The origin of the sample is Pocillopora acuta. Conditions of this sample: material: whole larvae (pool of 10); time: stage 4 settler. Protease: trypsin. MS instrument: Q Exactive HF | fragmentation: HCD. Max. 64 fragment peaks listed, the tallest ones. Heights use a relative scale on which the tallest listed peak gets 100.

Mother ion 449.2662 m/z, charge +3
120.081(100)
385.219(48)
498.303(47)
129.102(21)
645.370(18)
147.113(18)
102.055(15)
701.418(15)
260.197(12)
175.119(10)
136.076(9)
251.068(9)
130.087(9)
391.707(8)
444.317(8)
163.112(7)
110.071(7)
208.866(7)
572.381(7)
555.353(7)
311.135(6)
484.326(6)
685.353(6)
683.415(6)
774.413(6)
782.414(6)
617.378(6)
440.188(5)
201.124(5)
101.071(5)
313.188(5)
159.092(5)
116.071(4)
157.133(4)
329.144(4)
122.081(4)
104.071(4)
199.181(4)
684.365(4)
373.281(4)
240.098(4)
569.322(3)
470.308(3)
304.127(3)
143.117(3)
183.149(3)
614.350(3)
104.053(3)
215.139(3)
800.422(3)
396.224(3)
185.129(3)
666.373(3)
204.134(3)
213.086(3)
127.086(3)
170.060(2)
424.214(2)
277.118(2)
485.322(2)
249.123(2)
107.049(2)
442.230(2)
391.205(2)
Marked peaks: 147.11: y1 | 260.20: y2 | 373.28: y3 | 444.32: y4 | 572.38: y5 | 701.42: y6 | 385.22: b3 | 498.30: b4 | 645.37: b5 | 774.41: b6 | 129.10: y1-H2O | 130.09: y1-NH3 | 555.35: y5-NH3 | 127.09: b2-NH3²⁺ | 470.31: a4 | 617.38: a5 | 157.13: int. AI-CO | 185.13: int. AI | 249.12: int. FE-CO | 277.12: int. FE | 311.14: int. EQA-H2O | 313.19: int. QAI | 329.14: int. EQA | 442.23: int. EQAI | 101.07: imm Q | 102.06: imm E | 120.08: imm F
First choice: RLDIFEQAILK [secure]
Modified residues: none
Chemical formula: C62H104N16O17
Precursor error: +0.2 ppm
Explained intensity: 70%
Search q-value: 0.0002
Residues whose order the peaks leave open: R1-D3